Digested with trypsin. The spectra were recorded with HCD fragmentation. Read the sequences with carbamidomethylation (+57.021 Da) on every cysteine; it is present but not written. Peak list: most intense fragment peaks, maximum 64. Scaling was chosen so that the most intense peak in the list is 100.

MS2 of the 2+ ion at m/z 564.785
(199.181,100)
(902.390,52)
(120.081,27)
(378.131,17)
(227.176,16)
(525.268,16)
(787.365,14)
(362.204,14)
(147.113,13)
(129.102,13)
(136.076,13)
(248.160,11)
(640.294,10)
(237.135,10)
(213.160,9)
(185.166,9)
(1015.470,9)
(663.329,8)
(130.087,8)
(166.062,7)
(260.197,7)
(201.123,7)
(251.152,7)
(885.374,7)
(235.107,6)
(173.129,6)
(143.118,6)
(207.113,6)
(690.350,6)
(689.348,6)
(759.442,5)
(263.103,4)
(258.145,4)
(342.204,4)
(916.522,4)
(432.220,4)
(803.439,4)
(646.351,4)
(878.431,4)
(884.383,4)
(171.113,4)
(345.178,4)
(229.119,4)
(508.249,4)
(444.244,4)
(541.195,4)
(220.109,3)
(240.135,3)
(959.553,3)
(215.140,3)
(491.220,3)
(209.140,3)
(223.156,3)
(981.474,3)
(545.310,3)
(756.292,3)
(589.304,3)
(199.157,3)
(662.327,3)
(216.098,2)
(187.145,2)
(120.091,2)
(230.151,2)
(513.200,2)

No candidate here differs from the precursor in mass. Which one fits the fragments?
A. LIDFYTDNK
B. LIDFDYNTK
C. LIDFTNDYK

Answer: B
Counting the matched b and y ions gives 8 for A, 10 for B and 8 for C.

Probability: 99%
Labelled peaks: 120.081 -> imm F, 129.102 -> y1-H2O+, 130.087 -> y1-NH3+, 136.076 -> imm Y, 147.113 -> y1+, 199.181 -> a2+, 201.123 -> int(ID-CO), 216.098 -> int(NT), 227.176 -> b2+, 229.119 -> int(ID), 230.151 -> y2-H2O+, 235.107 -> int(DF-CO), 248.160 -> y2+, 263.103 -> int(DF), 342.204 -> b3+, 345.178 -> y3-NH3+, 362.204 -> y3+, 378.131 -> int(DFD), 525.268 -> y4+, 541.195 -> int(DFDY), 640.294 -> y5+, 787.365 -> y6+, 884.383 -> y7-H2O+, 902.390 -> y7+, 1015.470 -> y8+